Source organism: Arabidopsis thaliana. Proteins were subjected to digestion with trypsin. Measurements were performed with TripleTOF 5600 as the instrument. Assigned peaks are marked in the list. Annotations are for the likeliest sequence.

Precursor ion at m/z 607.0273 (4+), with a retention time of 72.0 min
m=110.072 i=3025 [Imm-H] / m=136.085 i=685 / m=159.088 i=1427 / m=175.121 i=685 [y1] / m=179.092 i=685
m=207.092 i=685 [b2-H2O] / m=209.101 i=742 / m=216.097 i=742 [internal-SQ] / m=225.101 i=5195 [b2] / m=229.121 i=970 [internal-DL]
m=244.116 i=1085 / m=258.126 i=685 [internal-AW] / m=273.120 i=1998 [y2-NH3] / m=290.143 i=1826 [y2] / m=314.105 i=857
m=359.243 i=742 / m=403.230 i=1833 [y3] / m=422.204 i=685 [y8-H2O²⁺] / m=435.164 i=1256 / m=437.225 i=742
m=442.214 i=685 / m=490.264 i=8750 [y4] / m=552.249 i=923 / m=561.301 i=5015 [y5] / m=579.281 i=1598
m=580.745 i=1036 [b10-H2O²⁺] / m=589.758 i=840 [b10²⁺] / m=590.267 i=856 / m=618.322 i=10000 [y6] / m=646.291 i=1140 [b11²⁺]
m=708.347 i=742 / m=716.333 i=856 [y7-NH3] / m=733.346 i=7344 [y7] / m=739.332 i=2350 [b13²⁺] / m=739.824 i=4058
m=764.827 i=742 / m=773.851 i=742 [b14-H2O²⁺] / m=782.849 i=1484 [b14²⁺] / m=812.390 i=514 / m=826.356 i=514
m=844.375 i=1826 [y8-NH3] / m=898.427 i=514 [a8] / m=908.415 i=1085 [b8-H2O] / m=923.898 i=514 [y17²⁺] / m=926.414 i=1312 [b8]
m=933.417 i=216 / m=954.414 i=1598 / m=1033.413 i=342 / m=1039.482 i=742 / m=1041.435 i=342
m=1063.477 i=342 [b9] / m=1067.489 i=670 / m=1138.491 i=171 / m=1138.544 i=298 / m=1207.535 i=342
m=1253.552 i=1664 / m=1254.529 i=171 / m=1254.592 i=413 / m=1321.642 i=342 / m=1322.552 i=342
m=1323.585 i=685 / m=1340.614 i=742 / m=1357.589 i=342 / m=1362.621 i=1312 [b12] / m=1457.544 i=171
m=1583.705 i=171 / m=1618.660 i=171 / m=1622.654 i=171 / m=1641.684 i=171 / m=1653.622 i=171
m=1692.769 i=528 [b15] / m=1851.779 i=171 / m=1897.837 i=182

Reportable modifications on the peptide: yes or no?
The answer is no.

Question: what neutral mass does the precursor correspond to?
Take the m/z, subtract 1.00728, multiply what remains by 4, and you get 2424.080 Da.

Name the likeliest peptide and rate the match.
HSPAWFEAHDLADSQDGASIDR
Conf.: 99%